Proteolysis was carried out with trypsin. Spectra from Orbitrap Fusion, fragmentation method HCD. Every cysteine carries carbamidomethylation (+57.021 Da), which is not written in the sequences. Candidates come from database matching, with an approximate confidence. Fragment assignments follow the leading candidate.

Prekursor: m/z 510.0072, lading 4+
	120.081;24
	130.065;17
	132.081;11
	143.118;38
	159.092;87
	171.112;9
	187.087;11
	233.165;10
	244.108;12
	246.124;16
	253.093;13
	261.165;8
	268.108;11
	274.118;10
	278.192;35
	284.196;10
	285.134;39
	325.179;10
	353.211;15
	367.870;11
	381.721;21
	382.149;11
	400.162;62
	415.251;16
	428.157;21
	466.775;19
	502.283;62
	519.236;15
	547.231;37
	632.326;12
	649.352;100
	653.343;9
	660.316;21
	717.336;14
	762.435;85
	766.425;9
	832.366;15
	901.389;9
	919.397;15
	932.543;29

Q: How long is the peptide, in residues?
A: Peptide length = 17 residues.

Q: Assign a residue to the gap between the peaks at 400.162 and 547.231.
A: The step is 147.069; phenylalanine (F) has residue mass 147.068 and matches it.

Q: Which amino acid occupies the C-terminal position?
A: R, that is, arginine.

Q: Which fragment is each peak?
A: y2+ +PR(+6.02) 278.192 | y3+ +H 415.251 | y4+ +S 502.283 | y5+ +F 649.352 | y5++ 325.179 | y6+ +L 762.435 | y6++ 381.721 | y8+ +GI 932.543 | y8++ 466.775 | b2+ +FH 285.134 | b3+ +D 400.162 | b4+ +F 547.231 | b4++ 274.118 | b5+ +L 660.316 | b6+ +G 717.336 | b7+ +D 832.366 | b8+ +S 919.397 | y2-NH3+ 261.165 | y5-NH3+ 632.326 | b3-H2O+ 382.149 | b8-H2O+ 901.389 | a4+ 519.236 | internal LG-CO 143.118 | internal LG 171.112 | internal WG 244.108 | internal HD 253.093 | internal GIL 284.196 | F immonium 120.081 | W immonium 159.092

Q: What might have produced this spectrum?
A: FHDFLGDSWGILFSHPR(+6.02)
Chance of being right: 0.99

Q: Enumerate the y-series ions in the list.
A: y2, y3, y4, y5, y6 and y8.

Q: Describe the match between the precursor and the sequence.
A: Expected m/z 510.0073; deviation -0.2 ppm.